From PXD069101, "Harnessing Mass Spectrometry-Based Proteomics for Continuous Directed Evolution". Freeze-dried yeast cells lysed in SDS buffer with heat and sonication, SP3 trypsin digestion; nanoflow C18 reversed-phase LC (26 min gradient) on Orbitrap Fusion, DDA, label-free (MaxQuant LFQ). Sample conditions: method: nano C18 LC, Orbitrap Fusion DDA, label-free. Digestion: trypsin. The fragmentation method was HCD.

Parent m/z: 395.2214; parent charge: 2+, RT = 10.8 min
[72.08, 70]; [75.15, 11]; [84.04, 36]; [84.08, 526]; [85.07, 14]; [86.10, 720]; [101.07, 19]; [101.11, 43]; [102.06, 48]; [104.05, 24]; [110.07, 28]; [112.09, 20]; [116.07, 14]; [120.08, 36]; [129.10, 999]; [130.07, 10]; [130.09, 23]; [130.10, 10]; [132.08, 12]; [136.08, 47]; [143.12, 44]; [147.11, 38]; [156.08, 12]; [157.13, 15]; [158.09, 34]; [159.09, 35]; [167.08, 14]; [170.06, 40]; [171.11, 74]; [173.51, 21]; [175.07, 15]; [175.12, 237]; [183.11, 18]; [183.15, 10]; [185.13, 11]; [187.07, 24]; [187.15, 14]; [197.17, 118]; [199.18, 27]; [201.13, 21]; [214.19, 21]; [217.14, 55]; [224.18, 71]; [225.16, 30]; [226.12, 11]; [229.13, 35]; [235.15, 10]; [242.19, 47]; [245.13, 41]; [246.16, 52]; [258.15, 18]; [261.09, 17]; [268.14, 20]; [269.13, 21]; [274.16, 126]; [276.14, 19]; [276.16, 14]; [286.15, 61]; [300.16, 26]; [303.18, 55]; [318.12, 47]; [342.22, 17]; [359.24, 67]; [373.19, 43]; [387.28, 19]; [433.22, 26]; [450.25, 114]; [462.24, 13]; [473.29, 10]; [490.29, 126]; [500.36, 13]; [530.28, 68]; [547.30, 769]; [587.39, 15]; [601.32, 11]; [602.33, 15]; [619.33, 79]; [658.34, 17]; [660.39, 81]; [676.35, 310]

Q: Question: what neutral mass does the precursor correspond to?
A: Taking the proton mass 1.00728 off the m/z and then multiplying by 2 gives 788.428 Da.

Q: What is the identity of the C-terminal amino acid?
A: R, arginine.

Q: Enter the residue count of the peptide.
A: A total of 7 residues.

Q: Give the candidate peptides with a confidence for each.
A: LGEMIAR
Confidence: 0.99

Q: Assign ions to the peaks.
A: 84.04 [imm. E-18] | 86.10 [imm. L/I] | 102.06 [imm. E] | 104.05 [imm. M] | 112.09 [imm. R-17] | 143.12 [a2] | 158.09 [y1-17] | 171.11 [b2] | 175.12 [y1] | 229.13 [y2-17] | 246.16 [y2] | 300.16 [b3] | 318.12 [internal GEM] | 342.22 [y3-17] | 359.24 [y3] | 490.29 [y4] | 601.32 [y5-18] | 619.33 [y5] | 658.34 [y6-18] | 676.35 [y6]

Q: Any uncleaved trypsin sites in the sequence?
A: No.

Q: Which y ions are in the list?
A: y1, y2, y3, y4, y5 and y6.

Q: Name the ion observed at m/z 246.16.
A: mz=246.16; ion=y2; description=the last 2 residues (AR), charge 1+